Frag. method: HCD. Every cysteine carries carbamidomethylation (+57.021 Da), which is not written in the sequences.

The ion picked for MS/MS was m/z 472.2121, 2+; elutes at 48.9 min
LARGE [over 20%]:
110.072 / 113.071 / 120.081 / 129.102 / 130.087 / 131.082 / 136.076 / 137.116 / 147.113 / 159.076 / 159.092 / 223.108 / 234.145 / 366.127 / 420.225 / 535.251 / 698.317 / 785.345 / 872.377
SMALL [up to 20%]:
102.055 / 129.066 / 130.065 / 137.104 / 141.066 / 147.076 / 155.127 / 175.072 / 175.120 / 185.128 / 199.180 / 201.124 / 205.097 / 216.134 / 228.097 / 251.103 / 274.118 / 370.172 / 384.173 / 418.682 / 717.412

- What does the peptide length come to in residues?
  Residues: 8.

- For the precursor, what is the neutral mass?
  By the relation M = (m/z − 1.00728) × 2, M is 942.410 Da.

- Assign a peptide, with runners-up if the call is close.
  1. ASSYDWSK: very high

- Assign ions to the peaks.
  136.076 [Y immonium]; 785.345 [y(6)]; 131.082 [a(2)]; 535.251 [y(4)]; 420.225 [y(3)]; 159.076 [b(2)]; 698.317 [y(5)]; 159.092 [W immonium]; 234.145 [y(2)]; 129.102 [y(1)-H2O]; 223.108 [internal-SY-CO]; 872.377 [y(7)]; 147.113 [y(1)]; 366.127 [internal-SYD]; 130.087 [y(1)-NH3]; 175.072 [internal-SS]; 251.103 [internal-SY]; 147.076 [internal-SS-CO]; 141.066 [b(2)-H2O]; 228.097 [b(3)-H2O]; 274.118 [internal-WS]; 216.134 [y(2)-H2O]; 384.173 [y(6)-H2O^2]

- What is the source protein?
  mRNA export factor RAE1 (RAE1, P78406), residues 333 to 340.

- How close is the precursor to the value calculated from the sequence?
  From the calculated m/z, 472.2114, an error of +1.4 ppm follows.

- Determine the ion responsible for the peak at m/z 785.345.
  The identity of the m/z 785.345 peak is y(6): the last 6 residues (SYDWSK), charge 1+.